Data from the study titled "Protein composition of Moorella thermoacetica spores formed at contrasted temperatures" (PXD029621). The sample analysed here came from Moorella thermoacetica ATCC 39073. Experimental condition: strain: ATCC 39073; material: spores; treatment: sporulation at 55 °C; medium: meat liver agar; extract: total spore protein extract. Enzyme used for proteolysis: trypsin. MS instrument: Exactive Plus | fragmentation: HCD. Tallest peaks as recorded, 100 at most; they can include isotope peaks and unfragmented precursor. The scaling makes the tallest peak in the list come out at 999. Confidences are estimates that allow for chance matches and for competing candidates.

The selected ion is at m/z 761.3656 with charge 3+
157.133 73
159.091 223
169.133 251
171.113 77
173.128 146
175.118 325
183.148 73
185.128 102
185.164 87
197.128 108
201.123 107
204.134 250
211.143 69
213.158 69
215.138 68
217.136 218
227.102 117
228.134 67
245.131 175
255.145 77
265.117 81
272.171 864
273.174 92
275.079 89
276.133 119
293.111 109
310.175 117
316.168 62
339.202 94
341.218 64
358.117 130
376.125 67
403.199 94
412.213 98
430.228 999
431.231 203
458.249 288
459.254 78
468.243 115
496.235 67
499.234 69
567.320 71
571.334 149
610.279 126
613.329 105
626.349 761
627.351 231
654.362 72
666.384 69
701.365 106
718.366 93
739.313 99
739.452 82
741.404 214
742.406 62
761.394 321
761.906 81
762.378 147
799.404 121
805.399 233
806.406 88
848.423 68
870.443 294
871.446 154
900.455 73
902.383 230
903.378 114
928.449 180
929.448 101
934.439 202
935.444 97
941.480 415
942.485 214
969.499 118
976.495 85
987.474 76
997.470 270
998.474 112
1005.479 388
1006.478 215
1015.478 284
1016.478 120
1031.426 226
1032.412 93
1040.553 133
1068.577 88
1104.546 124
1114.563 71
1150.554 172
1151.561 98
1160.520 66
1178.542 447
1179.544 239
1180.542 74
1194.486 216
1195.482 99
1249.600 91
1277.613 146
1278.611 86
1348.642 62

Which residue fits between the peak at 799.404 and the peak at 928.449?
The spacing comes out at 129.045. That corresponds to glutamate (E), residue mass 129.043.

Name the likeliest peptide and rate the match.
VIRDEWESYVAESM(ox)LWPR
Estimated probability: 0.99

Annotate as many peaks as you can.
272.171 y2
1178.542 b9
941.480 y8-64
1005.479 y8
175.118 y1
870.443 y7-64
458.249 y3
1015.478 b8
997.470 b8-18
1179.544 b9 M+1
805.399 y6
159.091 imm. W
1006.478 y8 M+1
741.404 y6-64
942.485 y8-64 M+1
934.439 y7
928.449 b7
1150.554 a9
871.446 y7-64 M+1
571.334 y4
1277.613 b10
1040.553 y9-64
1104.546 y9
799.404 b6
1016.478 b8 M+1
998.474 b8-18 M+1
613.329 b5
929.448 b7 M+1
1151.561 a9 M+1
935.444 y7 M+1
403.199 y6^2
718.366 y5
273.174 y2 M+1
1249.600 y10-18
806.406 y6 M+1
185.164 a2
1278.611 b10 M+1
459.254 y3 M+1
255.145 y2-17
987.474 y8-18
1180.542 b9 M+2
900.455 a7
499.234 b8-18^2
213.158 b2
1160.520 b9-18
742.406 y6-64 M+1
1348.642 b11

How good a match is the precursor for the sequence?
Calculated m/z: 761.3685; error: -3.8 ppm.

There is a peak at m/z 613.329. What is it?
m/z 613.329 is identified as b5, representing the first 5 residues (VIRDE), charge 1+.